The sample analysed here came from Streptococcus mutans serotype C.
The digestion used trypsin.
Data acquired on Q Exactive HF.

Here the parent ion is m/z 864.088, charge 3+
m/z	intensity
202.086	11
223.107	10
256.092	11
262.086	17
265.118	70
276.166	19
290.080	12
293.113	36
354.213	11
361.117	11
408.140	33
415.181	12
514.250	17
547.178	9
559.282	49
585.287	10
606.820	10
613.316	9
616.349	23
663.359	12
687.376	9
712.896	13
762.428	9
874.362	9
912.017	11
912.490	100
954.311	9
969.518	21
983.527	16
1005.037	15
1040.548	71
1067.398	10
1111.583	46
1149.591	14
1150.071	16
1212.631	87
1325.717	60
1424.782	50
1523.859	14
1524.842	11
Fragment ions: y2 (276.166); y5 (559.282); y6 (687.376); y8 (912.490); y9 (983.527); y10 (1040.548); y11 (1111.583); y12 (1212.631); y12^2 (606.820); y13 (1325.717); y13^2 (663.359); y14 (1424.782); y14^2 (712.896); y15 (1523.859); y15^2 (762.428); y19^2 (969.518); y20^2 (1005.037); b2 (293.113); b3 (408.140); b8 (954.311); b9 (1067.398); y4-17^2 (223.107); a2 (265.118); DC(+71.04)-28 internal (262.086); DC(+71.04) internal (290.080); PQK internal (354.213); DC(+71.04)A internal (361.117); DADL internal (415.181)
Candidate sequences:
1. YEDC(+71.04)ADADLVVITAGAPQKPGETR (0.75)
2. something unlisted (0.25)